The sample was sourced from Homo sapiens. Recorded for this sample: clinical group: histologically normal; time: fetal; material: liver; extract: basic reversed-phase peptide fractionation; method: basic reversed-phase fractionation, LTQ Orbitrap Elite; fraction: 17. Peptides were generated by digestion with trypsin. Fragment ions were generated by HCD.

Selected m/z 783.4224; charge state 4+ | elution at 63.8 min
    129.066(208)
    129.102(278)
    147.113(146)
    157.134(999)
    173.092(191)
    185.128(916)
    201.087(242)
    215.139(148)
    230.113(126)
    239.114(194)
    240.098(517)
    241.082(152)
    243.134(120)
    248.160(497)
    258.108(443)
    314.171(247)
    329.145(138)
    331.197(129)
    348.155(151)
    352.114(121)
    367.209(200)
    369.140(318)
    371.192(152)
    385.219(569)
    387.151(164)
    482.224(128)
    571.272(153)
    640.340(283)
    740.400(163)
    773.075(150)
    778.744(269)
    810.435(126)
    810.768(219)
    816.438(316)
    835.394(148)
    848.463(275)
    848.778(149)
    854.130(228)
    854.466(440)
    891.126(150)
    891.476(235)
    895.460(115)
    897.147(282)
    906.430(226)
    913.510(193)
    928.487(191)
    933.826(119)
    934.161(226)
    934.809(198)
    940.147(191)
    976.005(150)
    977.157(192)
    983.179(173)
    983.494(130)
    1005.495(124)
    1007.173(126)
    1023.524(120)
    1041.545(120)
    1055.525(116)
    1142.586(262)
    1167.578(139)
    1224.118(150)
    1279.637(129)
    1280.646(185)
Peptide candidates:
1. LAEQELLDSNERVQLLHTQNTSLIHTK - probable, 90%
Modifications: none
Source protein: Myosin-3 (MYH3, P11055)
Position in protein: 1702-1728
Species: Homo sapiens
Precursor neutral mass: 3129.660 Da
Residues whose order the peaks leave open: L1-A2, S9-L16, H17-Q19, N20-I24
Interpreted peaks:
a2	157.13
b2	185.13
y3	385.22
y2	248.16
y22+++ iso1	854.47
internal EQE-H2O	369.14
y21+++	816.44
y11++	640.34
y23+++	897.15
y1-H2O	129.10
y20+++	778.74
b3	314.17
y22+++	854.13
y3-H2O	367.21
y8	913.51
internal EQE	387.15
y19+++	740.40
b5	571.27
internal QEL	371.19
y1	147.11
internal AEQ	329.15